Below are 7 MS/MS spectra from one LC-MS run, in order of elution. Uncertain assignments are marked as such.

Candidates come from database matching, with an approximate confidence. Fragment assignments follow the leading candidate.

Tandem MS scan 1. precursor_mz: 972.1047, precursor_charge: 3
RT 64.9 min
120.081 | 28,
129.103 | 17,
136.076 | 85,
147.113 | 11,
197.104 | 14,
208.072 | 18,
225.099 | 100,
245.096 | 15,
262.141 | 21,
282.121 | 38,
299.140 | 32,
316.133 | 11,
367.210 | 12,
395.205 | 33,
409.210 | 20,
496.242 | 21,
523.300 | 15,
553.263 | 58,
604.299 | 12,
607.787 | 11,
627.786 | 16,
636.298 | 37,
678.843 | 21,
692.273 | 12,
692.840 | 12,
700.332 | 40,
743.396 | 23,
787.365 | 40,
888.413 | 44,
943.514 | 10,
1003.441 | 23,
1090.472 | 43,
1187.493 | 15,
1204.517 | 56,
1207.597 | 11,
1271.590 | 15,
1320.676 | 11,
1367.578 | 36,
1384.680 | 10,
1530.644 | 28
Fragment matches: 147.113 is y1, 262.141 is y2, 409.210 is y3, 496.242 is y4, 553.263 is y5, 700.332 is y6, 787.365 is y7, 888.413 is y8, 1003.441 is y9, 1090.472 is y10, 1204.517 is y11, 1367.578 is y12, 1530.644 is y13, 225.099 is b2, 282.121 is b3, 395.205 is b4, 523.300 is b5, 607.787 is b11(2+), 1271.590 is b12, 636.298 is b12(2+), 1384.680 is b13, 692.840 is b13(2+), 129.103 is y1-18, 1187.493 is y11-17, 1207.597 is b12-64, 627.786 is b12-17(2+), 1320.676 is b13-64, 197.104 is a2, 367.210 is a4, 245.096 is int(PM(ox)), 316.133 is int(PM(ox)A), 692.273 is int(PM(ox)AFND), 120.081 is imm F, 136.076 is imm Y
Best match: SHGLKPM(ox)AFNDGIYYNSDTSFGSFDK [0.99]
PTMs: oxidation on M7 | Monoisotopic mass: 2913.2916 Da

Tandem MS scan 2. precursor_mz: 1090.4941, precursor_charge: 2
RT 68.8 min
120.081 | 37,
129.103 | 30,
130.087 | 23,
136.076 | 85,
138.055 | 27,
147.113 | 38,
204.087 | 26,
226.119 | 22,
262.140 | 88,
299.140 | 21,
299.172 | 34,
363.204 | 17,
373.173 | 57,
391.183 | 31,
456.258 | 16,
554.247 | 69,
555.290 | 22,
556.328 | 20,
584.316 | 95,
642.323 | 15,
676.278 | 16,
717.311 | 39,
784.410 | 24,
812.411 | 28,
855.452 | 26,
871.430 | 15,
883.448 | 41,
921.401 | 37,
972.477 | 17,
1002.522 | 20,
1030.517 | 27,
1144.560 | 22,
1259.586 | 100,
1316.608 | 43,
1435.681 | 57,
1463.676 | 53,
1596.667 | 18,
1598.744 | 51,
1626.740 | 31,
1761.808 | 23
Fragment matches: 147.113 is y1, 262.140 is y2, 391.183 is y3, 554.247 is y4, 717.311 is y5, 921.401 is y7, 1596.667 is y13, 456.258 is b4, 584.316 is b5, 812.411 is b7, 883.448 is b8, 1030.517 is b9, 1144.560 is b10, 1259.586 is b11, 1316.608 is b12, 1463.676 is b13, 1626.740 is b14, 129.103 is y1-18, 130.087 is y1-17, 373.173 is y3-18, 676.278 is y11-17(2+), 784.410 is a7, 855.452 is a8, 1002.522 is a9, 1435.681 is a13, 1598.744 is a14, 226.119 is int(QP), 299.172 is int(GLQ), 120.081 is imm F, 136.076 is imm Y
Best match: ERGLQPMAFNDGFYYEDK [0.98]
PTMs: none | Monoisotopic mass: 2178.9681 Da

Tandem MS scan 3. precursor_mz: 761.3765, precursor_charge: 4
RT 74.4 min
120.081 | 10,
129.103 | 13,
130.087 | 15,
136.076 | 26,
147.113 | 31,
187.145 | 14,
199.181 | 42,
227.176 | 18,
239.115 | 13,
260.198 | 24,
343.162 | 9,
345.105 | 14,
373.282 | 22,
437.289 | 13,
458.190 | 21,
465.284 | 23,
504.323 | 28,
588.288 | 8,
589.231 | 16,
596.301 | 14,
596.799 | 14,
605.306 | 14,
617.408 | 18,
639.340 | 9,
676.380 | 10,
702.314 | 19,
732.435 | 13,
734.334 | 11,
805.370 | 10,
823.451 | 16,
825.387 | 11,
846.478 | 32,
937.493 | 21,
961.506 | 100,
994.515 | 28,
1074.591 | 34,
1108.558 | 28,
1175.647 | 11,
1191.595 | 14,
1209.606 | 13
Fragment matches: 147.113 is y1, 734.334 is y7, 805.370 is y8, 129.103 is y1-18, 130.087 is y1-17, 120.081 is imm F, 136.076 is imm Y
Best match: YAAYFAKKTEIFNIGLDEYANDATDAK [0.60]
Probably co-isolated: IITHPNFNGNTLDNDIMLIK [z=3] - 227.176 is b2, 260.198 is y2, 373.282 is y3, 465.284 is b4, 504.323 is y4, 617.408 is y5, 676.380 is b6, 732.435 is y6, 823.451 is b7, 846.478 is y7, 937.493 is b8, 961.506 is y8, 994.515 is b9, 1074.591 is y9, 1108.558 is b10, 1209.606 is b11

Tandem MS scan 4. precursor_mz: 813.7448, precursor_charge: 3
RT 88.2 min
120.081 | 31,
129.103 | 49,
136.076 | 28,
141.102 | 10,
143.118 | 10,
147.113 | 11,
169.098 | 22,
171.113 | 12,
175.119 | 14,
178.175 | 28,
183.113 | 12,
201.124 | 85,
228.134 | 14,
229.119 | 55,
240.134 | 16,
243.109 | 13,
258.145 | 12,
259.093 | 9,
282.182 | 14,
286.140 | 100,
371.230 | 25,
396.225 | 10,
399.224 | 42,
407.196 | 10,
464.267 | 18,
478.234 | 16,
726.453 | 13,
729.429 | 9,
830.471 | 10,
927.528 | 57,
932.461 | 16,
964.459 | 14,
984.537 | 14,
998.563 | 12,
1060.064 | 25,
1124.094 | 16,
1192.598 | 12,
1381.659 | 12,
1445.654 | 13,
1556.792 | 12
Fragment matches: 147.113 is y1, 407.196 is y3, 478.234 is y4, 1445.654 is y13, 964.459 is y18(2+), 229.119 is b2, 286.140 is b3, 399.224 is b4, 129.103 is y1-18, 1381.659 is y13-64, 932.461 is y18-64(2+), 201.124 is a2, 258.145 is a3, 371.230 is a4, 282.182 is int(IPA), 396.225 is int(PAIN)
Best match: DIGLIPAINSPGHM(ox)DAMLVAMEK [0.45]; DIGLIPAINSPGHMDAM(ox)LVAMEK [0.45]
The doubt is over which residue is modified.

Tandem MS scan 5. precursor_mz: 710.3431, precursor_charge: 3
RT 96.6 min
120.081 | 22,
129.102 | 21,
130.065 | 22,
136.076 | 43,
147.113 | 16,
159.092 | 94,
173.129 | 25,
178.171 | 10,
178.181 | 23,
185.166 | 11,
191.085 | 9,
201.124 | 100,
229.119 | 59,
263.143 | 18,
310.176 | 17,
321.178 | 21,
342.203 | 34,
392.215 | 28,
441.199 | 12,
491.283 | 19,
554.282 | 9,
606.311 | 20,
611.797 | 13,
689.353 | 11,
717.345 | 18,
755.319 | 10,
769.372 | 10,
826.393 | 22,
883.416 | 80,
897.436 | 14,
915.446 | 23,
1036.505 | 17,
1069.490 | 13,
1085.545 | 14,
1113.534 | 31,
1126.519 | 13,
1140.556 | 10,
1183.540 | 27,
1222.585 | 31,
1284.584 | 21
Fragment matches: 147.113 is y1, 321.178 is y3, 392.215 is y4, 491.283 is y5, 606.311 is y6, 769.372 is y7, 826.393 is y8, 883.416 is y9, 1069.490 is y10, 1126.519 is y11, 1183.540 is y12, 1284.584 is y13, 229.119 is b2, 342.203 is b3, 129.102 is y1-18, 201.124 is a2, 136.076 is imm Y, 159.092 is imm W
Best match: DIIVSMWTGGWGGYDVASSK [0.99]
PTMs: none | Monoisotopic mass: 2127.9935 Da

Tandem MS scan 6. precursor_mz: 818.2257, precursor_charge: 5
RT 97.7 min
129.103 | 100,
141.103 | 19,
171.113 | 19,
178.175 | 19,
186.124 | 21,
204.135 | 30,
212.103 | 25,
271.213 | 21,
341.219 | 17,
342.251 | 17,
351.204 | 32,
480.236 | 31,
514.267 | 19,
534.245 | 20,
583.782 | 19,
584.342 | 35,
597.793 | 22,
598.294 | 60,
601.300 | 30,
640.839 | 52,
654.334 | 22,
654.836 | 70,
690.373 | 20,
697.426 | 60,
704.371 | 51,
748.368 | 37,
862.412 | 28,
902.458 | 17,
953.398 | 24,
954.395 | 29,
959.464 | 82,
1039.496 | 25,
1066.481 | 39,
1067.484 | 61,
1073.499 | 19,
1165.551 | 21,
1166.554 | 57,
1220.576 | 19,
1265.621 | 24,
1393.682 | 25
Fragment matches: 204.135 is y2, 351.204 is y3, 514.267 is y4, 601.300 is y5, 748.368 is y6, 862.412 is y7, 959.464 is y8, 480.236 is y8(2+), 1073.499 is y9, 584.342 is b6, 697.426 is b7, 902.458 is b18(2+), 129.103 is y1-18, 186.124 is y2-18, 341.219 is int(ILN)
Best match: DKGIGLIPTVNSPGHMDAILNAMKELGIQNPNFSYFGK [0.90]
PTMs: none | Monoisotopic mass: 4086.0707 Da

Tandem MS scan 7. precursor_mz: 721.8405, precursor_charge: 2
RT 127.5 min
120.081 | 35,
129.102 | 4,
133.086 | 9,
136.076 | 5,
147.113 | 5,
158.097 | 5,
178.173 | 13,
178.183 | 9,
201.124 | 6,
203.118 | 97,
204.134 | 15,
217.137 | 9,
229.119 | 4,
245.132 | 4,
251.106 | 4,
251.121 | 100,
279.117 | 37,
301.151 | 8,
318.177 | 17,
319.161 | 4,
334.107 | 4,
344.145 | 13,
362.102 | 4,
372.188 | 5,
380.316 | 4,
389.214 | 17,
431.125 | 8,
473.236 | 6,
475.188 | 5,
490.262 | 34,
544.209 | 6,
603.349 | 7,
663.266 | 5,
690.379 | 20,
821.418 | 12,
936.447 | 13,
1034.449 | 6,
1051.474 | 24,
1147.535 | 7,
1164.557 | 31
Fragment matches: 147.113 is y1, 204.134 is y2, 318.177 is y3, 389.214 is y4, 490.262 is y5, 603.349 is y6, 690.379 is y7, 821.418 is y8, 936.447 is y9, 1051.474 is y10, 1164.557 is y11, 279.117 is b2, 129.102 is y1-18, 301.151 is y3-17, 372.188 is y4-17, 473.236 is y5-17, 1034.449 is y10-17, 1147.535 is y11-17, 251.121 is a2, 201.124 is int(SI), 217.137 is int(ML-28), 229.119 is int(LD), 245.132 is int(ML), 334.107 is int(DMS), 344.145 is int(LDD), 362.102 is int(DDM), 475.188 is int(MLDD), 120.081 is imm F
Best match: FMLDDMSITANGK [0.99]
PTMs: none | Monoisotopic mass: 1441.6581 Da

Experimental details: The proteins underwent trypsin digestion. Fragment spectra were generated by HCD and measured on Orbitrap Fusion Lumos.